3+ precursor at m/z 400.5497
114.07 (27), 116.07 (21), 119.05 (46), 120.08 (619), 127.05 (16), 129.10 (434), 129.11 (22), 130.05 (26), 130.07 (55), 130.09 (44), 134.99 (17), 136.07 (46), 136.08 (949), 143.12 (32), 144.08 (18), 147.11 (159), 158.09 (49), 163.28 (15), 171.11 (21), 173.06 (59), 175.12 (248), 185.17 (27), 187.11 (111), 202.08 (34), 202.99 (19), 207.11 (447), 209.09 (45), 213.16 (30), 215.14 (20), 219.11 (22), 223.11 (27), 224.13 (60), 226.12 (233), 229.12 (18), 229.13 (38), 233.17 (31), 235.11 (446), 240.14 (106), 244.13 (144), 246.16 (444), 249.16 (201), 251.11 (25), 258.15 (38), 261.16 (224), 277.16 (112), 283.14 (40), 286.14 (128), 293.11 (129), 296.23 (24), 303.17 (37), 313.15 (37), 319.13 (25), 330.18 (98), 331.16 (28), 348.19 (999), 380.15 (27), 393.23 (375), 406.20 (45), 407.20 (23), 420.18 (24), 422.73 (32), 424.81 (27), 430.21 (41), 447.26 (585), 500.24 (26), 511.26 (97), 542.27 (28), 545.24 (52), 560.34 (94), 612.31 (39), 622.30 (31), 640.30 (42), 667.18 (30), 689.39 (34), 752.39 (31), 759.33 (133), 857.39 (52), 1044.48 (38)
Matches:
* SFLYEIVSNK | 99%
Elemental formula: C56H86N12O17 | Cleavages seen: 7 of 9 | From protein: Deoxynucleoside triphosphate triphosphohydrolase SAMHD1 (SAMHD1, Q9Y3Z3) | Position in protein: 295-304 | Organism: Homo sapiens | Precursor neutral mass: 1198.627 Da
Labelled peaks: 147.11 [y1] | 261.16 [y2] | 447.26 [y4] | 224.13 [y4^2+] | 560.34 [y5] | 689.39 [y6] | 235.11 [b2] | 348.19 [b3] | 511.26 [b4] | 640.30 [b5] | 129.10 [y1-H2O] | 130.09 [y1-NH3] | 244.13 [y2-NH3] | 331.16 [y3-NH3] | 330.18 [b3-H2O] | 207.11 [a2] | 185.17 [int IV-CO] | 187.11 [int VS] | 202.08 [int SN] | 213.16 [int IV] | 249.16 [int LY-CO] | 277.16 [int LY] | 293.11 [int YE] | 406.20 [int LYE] | 120.08 [Imm-F] | 136.08 [Imm-Y]

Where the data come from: The sample comes from Homo sapiens. Protein digestion was performed with trypsin. Note that fragmentation was by HCD.